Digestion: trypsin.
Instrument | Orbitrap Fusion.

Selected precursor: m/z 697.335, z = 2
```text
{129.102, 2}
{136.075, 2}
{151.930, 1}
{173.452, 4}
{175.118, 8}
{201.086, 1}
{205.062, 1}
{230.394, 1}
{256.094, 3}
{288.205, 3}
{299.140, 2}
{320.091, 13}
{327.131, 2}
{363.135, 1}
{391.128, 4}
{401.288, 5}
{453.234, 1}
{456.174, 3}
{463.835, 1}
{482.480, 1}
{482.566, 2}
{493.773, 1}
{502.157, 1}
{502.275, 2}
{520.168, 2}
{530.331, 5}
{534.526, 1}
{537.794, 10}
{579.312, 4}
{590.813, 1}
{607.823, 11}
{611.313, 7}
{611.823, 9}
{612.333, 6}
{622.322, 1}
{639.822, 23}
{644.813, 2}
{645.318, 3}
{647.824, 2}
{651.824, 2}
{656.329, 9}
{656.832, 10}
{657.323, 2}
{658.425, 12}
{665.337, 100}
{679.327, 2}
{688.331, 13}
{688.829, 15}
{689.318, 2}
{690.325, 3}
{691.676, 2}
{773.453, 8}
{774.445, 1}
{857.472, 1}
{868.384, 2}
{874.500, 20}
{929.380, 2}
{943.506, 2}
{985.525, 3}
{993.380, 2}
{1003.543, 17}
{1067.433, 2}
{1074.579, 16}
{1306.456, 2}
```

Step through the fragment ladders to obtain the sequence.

The precursor at m/z 697.335 with charge 2+ has a neutral mass of 1392.655 Da.

y ladder from the C-terminus, baseline water + proton = 19.018:
y1 175.118: +156.100 = R
y2 288.205: +113.087 = L/I
y3 401.288: +113.083 = L/I
y4 530.331: +129.043 = E
y5 658.425: +128.094 = K
y6 773.453: +115.028 = D
y7 874.500: +101.047 = T
y8 1003.543: +129.043 = E
y9 1074.579: +71.036 = A
Last y ion to MH+: 319.08 = a gap, not read here

Starting from a proton (1.007), the b series reads from the N-terminus:
b? 320.091: +319.084 = a gap, not read here
b? 391.128: +71.037 = A
b? 520.168: +129.040 = E
b? 993.380: +473.212 = a gap, not read here
(MH+ - H2O) less the final b ion: 382.27 = a gap, not read here

Partial sequence: <319.084>AETDKELLR. L = Leu or Ile.

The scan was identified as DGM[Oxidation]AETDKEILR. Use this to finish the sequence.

The gap of 319.084 is DGM[Oxidation], calculated 319.084.
Whole peptide: calculated 1392.655 Da, measured 1392.655.

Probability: 0.99
Fragment ions: 175.118 is y(1), 288.205 is y(2), 401.288 is y(3), 530.331 is y(4), 658.425 is y(5), 773.453 is y(6), 874.500 is y(7), 1003.543 is y(8), 502.275 is y(8)++, 1074.579 is y(9), 537.794 is y(9)++, 611.313 is y(10)++, 639.822 is y(11)++, 320.091 is b(3), 391.128 is b(4), 520.168 is b(5), 993.380 is b(9), 857.472 is y(7)-NH3, 985.525 is y(8)-H2O, 579.312 is y(10)-CH4SO++, 607.823 is y(11)-CH4SO++, 256.094 is b(3)-CH4SO, 327.131 is b(4)-CH4SO, 456.174 is b(5)-CH4SO, 502.157 is b(5)-H2O, 929.380 is b(9)-CH4SO, 363.135 is a(4), 665.337 is parent-CH4SO++, 688.331 is parent-H2O++, 201.086 is internal-AE, 688.829 is parent-H2O++ isotope